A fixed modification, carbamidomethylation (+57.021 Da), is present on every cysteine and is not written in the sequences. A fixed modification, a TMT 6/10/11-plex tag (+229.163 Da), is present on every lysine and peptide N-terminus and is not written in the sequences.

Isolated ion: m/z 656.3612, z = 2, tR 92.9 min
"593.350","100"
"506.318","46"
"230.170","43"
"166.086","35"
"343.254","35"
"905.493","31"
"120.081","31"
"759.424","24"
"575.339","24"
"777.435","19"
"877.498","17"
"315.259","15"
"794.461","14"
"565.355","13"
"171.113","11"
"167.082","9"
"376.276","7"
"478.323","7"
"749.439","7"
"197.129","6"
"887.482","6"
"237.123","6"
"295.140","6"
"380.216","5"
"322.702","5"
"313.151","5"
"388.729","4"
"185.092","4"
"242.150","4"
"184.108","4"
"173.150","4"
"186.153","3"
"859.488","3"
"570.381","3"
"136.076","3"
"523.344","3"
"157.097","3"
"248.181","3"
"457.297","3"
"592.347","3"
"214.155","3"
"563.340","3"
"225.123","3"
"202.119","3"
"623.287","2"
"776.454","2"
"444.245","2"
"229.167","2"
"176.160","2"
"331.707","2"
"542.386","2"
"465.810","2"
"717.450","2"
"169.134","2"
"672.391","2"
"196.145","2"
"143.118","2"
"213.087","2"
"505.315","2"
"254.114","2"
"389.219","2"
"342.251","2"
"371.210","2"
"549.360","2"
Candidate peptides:
- LYSPSQIGAF (high, 99%)
Chemical formula: C59[13C]4H95N12[15N]O17 | Theoretical neutral mass: 1310.7073 Da | Precursor mass error: +0.4 ppm | Intensity explained: 82% | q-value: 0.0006 | Measured neutral mass: 1310.708 Da
Interpreted peaks: 120.08 imm(F) | 136.08 imm(Y) | 143.12 int. IG-CO | 157.10 int. SP-CO | 166.09 y1 | 167.08 int. SP-H2O | 171.11 int. IG | 185.09 int. SP | 214.16 int. QI-CO | 230.17 tag ion | 237.12 y2 | 242.15 int. QI | 295.14 int. PSQ-H2O | 313.15 int. PSQ | 315.26 a1 | 343.25 b1 | 389.22 y4-H2O | 478.32 a2 | 506.32 b2 | 565.36 a3 | 575.34 b3-H2O | 593.35 b3 | 672.39 b4-H2O | 749.44 a5 | 759.42 b5-H2O | 777.44 b5 | 877.50 a6 | 887.48 b6-H2O | 905.49 b6

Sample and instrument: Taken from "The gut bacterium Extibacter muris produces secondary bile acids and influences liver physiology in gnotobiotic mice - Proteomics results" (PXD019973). This sample is of Mus musculus origin. Experimental condition: material: liver. The proteins underwent trypsin digestion. The measurements were made on Q Exactive HF.